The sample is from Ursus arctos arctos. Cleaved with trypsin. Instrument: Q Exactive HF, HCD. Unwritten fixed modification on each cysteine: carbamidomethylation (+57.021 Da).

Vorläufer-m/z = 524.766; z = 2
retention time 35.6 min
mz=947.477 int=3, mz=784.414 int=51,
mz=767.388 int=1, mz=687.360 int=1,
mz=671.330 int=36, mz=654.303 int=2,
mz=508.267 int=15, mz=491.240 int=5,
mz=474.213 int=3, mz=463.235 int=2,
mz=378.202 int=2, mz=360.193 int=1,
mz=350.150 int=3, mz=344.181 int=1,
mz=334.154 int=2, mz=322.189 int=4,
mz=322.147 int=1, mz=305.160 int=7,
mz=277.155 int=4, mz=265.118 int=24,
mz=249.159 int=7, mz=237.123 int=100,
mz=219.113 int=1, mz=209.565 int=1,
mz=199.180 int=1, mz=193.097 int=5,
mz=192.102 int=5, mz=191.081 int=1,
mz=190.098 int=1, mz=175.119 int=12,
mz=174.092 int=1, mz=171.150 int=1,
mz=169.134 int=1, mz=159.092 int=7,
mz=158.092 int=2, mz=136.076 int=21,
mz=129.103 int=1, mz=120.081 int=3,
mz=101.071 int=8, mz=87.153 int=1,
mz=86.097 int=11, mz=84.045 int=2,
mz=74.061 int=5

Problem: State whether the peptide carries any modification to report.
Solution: Negative.

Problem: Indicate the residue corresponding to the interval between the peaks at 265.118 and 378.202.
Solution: Difference 113.084, in line with leucine or isoleucine (L/I) (residue mass 113.084).

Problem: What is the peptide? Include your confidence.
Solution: TYLYWFR
Estimated confidence: 0.99

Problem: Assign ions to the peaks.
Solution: 74.06 [a1]; 86.10 [imm L/I]; 120.08 [imm F]; 136.08 [imm Y]; 158.09 [y1-NH3]; 159.09 [imm W]; 175.12 [y1]; 237.12 [a2]; 249.16 [int(YL-CO)]; 265.12 [b2]; 277.16 [int(YL)]; 305.16 [y2-NH3]; 322.19 [y2]; 334.15 [int(WF)]; 350.15 [int(YW)]; 360.19 [b3-H2O]; 378.20 [b3]; 463.24 [int(LYW)]; 491.24 [y3-NH3]; 508.27 [y3]; 654.30 [y4-NH3]; 671.33 [y4]; 767.39 [y5-NH3]; 784.41 [y5]; 947.48 [y6]

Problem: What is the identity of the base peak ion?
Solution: The signal at m/z 237.123 is annotated a2: the first 2 residues (TY), charge 1+, minus CO.

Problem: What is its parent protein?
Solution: Ig-like domain-containing protein (A0A452TSB7, Ursus maritimus), residues 56 to 62.

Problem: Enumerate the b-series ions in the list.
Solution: b2 and b3.